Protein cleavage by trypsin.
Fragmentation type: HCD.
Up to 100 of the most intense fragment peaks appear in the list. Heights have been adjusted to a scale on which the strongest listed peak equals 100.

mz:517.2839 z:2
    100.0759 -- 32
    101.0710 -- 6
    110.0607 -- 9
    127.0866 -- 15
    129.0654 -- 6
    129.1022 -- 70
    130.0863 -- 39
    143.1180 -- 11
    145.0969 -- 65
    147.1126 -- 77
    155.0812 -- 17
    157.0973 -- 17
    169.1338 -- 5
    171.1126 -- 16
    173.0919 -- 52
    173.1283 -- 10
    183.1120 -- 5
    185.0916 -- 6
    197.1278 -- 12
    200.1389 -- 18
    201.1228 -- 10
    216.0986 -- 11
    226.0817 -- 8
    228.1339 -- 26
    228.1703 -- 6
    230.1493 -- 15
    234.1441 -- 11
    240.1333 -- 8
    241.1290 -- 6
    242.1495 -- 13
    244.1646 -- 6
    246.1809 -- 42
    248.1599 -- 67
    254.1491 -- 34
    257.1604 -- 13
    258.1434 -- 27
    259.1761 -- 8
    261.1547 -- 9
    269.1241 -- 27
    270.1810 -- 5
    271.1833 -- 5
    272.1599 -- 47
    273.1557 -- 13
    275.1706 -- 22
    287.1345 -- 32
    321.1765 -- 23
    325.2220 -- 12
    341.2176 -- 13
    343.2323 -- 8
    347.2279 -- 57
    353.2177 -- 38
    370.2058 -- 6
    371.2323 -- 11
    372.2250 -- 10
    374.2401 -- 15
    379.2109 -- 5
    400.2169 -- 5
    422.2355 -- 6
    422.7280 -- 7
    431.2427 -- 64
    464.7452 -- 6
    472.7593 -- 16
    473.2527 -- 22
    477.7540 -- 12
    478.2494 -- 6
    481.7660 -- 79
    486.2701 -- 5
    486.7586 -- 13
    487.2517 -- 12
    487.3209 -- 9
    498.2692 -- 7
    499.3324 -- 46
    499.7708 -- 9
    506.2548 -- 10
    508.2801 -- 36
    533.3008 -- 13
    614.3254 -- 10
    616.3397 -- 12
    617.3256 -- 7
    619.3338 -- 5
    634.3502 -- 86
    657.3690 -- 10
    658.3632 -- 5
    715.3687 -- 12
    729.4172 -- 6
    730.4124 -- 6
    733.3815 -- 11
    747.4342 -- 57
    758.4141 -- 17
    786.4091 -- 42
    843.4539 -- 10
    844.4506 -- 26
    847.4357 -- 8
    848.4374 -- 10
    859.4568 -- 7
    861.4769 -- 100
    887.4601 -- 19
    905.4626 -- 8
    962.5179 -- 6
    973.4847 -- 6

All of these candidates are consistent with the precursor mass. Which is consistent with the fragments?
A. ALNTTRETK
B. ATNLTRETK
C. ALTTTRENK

B, sequence ATNLTRETK.

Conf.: firm
Assigned peaks: y1-H2O+ (129.1022), y1-NH3+ (130.0863), a2+ (145.0969), y1+ (147.1126), b2-H2O+ (155.0812), b2+ (173.0919), internal NL-CO (200.1389), internal TN (216.0986), internal NL (228.1339), y2-H2O+ (230.1493), y2+ (248.1599), b3-H2O+ (269.1241), b3+ (287.1345), a4+ (372.2250), b4+ (400.2169), y7-H2O++ (422.2355), y7-NH3++ (422.7280), y7++ (431.2427), y8-H2O++ (472.7593), y8-NH3++ (473.2527), y8++ (481.7660), precursor-H2O++ (508.2801), y4+ (533.3008), y5-H2O+ (616.3397), y5-NH3+ (617.3256), y5+ (634.3502), b6+ (657.3690), y6-H2O+ (729.4172), y6-NH3+ (730.4124), y6+ (747.4342), a7+ (758.4141), b7+ (786.4091), y7-NH3+ (844.4506), a8+ (859.4568), y7+ (861.4769), b8+ (887.4601), y8+ (962.5179)